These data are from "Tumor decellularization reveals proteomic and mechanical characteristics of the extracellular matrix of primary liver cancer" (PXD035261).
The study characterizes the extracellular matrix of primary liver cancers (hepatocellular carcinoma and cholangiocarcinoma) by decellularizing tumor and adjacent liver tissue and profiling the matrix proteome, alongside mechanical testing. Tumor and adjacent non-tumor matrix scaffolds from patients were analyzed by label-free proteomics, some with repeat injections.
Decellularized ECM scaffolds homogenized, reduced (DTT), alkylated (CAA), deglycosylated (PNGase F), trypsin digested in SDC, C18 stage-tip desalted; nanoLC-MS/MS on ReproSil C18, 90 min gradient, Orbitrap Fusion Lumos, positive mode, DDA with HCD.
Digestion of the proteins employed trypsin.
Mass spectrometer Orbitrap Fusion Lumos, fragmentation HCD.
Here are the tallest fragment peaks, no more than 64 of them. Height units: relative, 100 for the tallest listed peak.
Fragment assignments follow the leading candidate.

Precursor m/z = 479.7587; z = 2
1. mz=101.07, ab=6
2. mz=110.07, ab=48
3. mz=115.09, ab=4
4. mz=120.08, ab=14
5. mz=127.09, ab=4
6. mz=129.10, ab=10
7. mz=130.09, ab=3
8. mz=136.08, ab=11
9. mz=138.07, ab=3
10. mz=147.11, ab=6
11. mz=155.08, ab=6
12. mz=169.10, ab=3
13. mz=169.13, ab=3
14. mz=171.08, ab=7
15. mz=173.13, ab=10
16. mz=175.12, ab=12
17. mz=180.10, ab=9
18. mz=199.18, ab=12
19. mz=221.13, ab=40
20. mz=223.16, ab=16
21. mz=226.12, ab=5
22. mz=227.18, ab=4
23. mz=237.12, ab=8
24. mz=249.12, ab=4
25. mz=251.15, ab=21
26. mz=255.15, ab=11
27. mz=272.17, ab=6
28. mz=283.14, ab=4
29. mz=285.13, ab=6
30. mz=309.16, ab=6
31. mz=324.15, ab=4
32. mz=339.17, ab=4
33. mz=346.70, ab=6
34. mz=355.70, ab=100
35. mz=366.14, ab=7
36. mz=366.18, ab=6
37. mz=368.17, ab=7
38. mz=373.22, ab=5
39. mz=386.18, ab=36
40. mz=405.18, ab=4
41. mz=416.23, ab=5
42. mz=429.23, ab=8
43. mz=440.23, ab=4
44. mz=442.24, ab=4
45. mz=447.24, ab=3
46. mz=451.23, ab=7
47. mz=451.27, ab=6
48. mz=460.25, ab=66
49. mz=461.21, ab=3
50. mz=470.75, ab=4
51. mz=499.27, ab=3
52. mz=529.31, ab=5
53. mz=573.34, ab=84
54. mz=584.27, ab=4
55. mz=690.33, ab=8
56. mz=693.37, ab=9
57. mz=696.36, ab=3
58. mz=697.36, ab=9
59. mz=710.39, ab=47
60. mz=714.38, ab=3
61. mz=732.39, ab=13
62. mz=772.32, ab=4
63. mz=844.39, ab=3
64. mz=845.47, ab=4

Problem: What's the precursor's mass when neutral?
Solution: 957.503 Da, calculated as (m/z − 1.00728) × 2.

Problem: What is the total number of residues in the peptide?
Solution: Residue count: 8.

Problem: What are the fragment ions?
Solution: 101.07 [a(1)], 175.12 [y(1)], 255.15 [y(2)-NH3], 272.17 [y(2)], 368.17 [b(3)-H2O], 373.22 [y(3)], 386.18 [b(3)], 442.24 [y(4)-H2O], 460.25 [y(4)], 470.75 [prec-H2O++], 499.27 [b(4)], 573.34 [y(5)]

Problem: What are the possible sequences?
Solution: QWALSTPR [almost certain, 98%]

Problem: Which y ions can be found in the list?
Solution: y1, y2, y3, y4 and y5.

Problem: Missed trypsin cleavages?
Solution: Zero.

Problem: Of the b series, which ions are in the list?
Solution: b3 and b4.